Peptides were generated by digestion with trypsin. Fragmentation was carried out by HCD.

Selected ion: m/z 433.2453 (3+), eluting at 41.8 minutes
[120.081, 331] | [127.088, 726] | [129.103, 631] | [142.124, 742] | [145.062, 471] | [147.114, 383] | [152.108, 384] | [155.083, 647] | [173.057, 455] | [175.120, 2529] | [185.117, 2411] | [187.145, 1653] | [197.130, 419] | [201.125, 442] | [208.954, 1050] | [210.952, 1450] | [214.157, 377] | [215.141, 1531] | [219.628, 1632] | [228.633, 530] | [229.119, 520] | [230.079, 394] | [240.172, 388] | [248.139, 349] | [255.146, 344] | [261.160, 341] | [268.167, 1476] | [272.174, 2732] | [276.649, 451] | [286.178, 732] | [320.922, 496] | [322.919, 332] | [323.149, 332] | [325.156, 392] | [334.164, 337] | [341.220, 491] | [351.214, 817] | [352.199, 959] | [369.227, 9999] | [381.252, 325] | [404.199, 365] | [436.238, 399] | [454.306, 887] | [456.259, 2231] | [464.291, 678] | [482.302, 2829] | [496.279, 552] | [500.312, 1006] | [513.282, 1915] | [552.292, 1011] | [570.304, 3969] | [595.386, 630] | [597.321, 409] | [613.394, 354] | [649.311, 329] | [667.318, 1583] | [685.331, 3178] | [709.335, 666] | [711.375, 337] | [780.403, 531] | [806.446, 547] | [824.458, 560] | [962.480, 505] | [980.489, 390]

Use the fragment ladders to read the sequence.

In neutral form, the 3+ precursor at m/z 433.2453 has a mass of 1296.714 Da.

y series from the C-terminal end, starting value H2O + H+ (19.018):
y1 175.120: +156.102 = R
y2 272.174: +97.054 = P
y3 369.227: +97.053 = P
y4 456.259: +87.032 = S
y5 513.282: +57.023 = G
y6 570.304: +57.022 = G
y7 685.331: +115.027 = D
What is left from the last y ion to MH+: 612.39 = an open gap

Starting from a proton (1.007), the b series reads from the N-terminus:
b2 215.141: +214.134 = a mass that would fit L/I + T
b? 500.312: +285.171 = an open gap
b? 613.394: +113.082 = L/I

Result: [214.134][285.171]LDGGSPPR, incomplete where a mass is shown. Mass does not tell L from I, so L stands for either.

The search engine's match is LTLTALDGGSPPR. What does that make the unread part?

214.134 Da is LT, whose residues add up to 214.132.
285.171 Da is LTA, whose residues add up to 285.169.
Total: 1296.704 Da calculated, 1296.714 Da from the precursor.

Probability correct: 0.99
Peak labels: 145.06 [GS internal], 173.06 [DG internal], 175.12 [y(1)], 185.12 [y(3)++], 187.15 [a(2)], 197.13 [b(2)-H2O], 201.13 [LD-CO internal], 215.14 [b(2)], 219.63 [y(4)-H2O++], 228.63 [y(4)++], 229.12 [LD internal], 230.08 [DGG internal], 248.14 [y(5)-H2O++], 255.15 [y(2)-NH3], 268.17 [LTA-H2O internal], 272.17 [y(2)], 276.65 [y(6)-H2O++], 286.18 [LTA internal], 334.16 [y(7)-H2O++], 351.21 [y(3)-H2O], 352.20 [y(3)-NH3], 369.23 [y(3)], 456.26 [y(4)], 482.30 [b(5)-H2O], 500.31 [b(5)], 513.28 [y(5)], 552.29 [y(6)-H2O], 570.30 [y(6)], 595.39 [b(6)-H2O], 613.39 [b(6)], 667.32 [y(7)-H2O], 685.33 [y(7)], 780.40 [y(8)-H2O], 824.46 [b(9)-H2O]